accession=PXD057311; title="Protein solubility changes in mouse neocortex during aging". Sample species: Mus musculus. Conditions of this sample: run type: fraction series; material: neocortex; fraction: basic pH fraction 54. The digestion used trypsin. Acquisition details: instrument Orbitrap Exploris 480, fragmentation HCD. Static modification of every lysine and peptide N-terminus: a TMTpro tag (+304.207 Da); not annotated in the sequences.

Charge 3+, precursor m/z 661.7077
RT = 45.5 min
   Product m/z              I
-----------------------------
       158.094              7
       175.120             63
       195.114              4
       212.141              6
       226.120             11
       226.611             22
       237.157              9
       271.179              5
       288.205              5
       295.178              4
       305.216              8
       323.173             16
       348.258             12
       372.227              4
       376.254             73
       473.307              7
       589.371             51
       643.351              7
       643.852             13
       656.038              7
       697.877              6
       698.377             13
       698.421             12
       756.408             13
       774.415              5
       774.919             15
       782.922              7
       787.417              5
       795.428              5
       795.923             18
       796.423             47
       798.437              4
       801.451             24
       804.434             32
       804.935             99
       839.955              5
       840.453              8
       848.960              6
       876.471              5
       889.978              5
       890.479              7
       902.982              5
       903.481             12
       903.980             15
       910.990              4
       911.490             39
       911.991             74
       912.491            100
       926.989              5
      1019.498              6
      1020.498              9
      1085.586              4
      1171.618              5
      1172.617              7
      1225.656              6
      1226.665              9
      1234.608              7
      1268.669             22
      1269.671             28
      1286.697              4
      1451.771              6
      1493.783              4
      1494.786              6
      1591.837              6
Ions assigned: 175.120 is y1 +R; 288.205 is y2 +L; 589.371 is y5 +TVT; 801.451 is y7 +PD; 643.351 is y12^2; 804.434 is y15^2 +PPQ; 376.254 is b1 +A; 473.307 is b2 +P; 698.421 is b4 +PQ; 697.877 is b11^2; 158.094 is y1-NH3; 271.179 is y2-NH3; 372.227 is y3-NH3; 1171.618 is y11-NH3; 1268.669 is y12-NH3; 698.377 is y13-H2O^2; 1493.783 is y14-NH3; 795.428 is y15-H2O^2; 795.923 is y15-NH3^2; 348.258 is a1; 656.038 is precursor-NH3^3; 323.173 is PPQ internal; 305.216 is whole tag; 1172.617 is y11-NH3 iso1; 1269.671 is y12-NH3 iso1; 1494.786 is y14-NH3 iso1
Top hit: APPQPSGSRPDTVTLR
Match probability: 90%
PTMs: only the fixed ones | Chemical formula: C79[13C]7H144N24[15N]2O27 | Theoretical neutral mass: 1982.0870 Da | Taxon: Mus musculus